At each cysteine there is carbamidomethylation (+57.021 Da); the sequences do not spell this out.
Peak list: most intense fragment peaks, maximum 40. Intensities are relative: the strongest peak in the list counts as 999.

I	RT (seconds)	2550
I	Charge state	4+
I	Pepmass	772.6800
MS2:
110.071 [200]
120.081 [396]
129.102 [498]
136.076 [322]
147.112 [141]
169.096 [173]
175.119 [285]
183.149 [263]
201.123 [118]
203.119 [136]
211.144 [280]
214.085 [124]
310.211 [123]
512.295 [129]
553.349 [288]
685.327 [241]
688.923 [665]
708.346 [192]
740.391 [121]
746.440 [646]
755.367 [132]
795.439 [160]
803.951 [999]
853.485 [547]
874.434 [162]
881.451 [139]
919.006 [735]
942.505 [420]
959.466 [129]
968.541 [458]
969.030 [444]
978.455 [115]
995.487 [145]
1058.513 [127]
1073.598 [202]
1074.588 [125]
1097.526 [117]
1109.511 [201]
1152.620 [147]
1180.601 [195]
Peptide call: SKSVQLNGQPLVMVDDGTLPELKPRPLR
Confidence: highly likely, 90%
Chemical formula: C135H231N39O41S
Calculated monoisotopic mass: 3086.6910 Da
Share of listed intensity explained: 56%
Cleavages seen: 9 of 27
Residues whose order the peaks leave open: S1-Q9, P10-L11, G17-L19, P20-L27
Peak annotations:
y_1: 175.119
internal PL-CO: 183.149
internal PL: 211.144
internal PLV: 310.211
y_9 2+: 553.349
y_12 2+: 688.923
b_7-NH3: 740.391
y_13 2+: 746.440
y_14-NH3 2+: 795.439
y_14 2+: 803.951
y_15 2+: 853.485
y_16 2+: 919.006
b_9: 942.505
y_17 2+: 968.541
y_19 2+: 1073.598

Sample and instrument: Experimental condition: run type: standard. Fragmented using HCD. Sample: chemically synthesised peptides.